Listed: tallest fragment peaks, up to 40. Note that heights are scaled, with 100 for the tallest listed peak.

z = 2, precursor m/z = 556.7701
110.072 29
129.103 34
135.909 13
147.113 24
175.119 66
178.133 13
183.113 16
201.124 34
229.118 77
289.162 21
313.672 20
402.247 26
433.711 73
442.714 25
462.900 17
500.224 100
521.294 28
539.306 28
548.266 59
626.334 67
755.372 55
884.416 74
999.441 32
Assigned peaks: y1 +R = 175.119; y2 +N = 289.162; y3 +I = 402.247; y4 +H = 539.306; y5 +S = 626.334; y5^2 = 313.672; y6 +E = 755.372; y7 +E = 884.416; y7^2 = 442.714; y8 +D = 999.441; y8^2 = 500.224; b2 +LD = 229.118; y4-H2O = 521.294; y7-H2O^2 = 433.711; a2 = 201.124; prec-NH3^2 = 548.266; imm. H = 110.072
Proposed peptide: LDEESHINR (0.99)
Mods: none
Monoisotopic mass: 1111.5258 Da
Precursor error: -0.1 ppm
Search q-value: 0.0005
Protein: Voltage-dependent R-type calcium channel subunit alpha-1E (Cacna1e, Q61290)
Taxon: Mus musculus
Neutral mass: 1111.526 Da
Order not shown by the fragments: none

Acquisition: Sample species: Mus musculus. Experimental condition: material: brain. The protease used was trypsin. The peptides were measured on Q Exactive.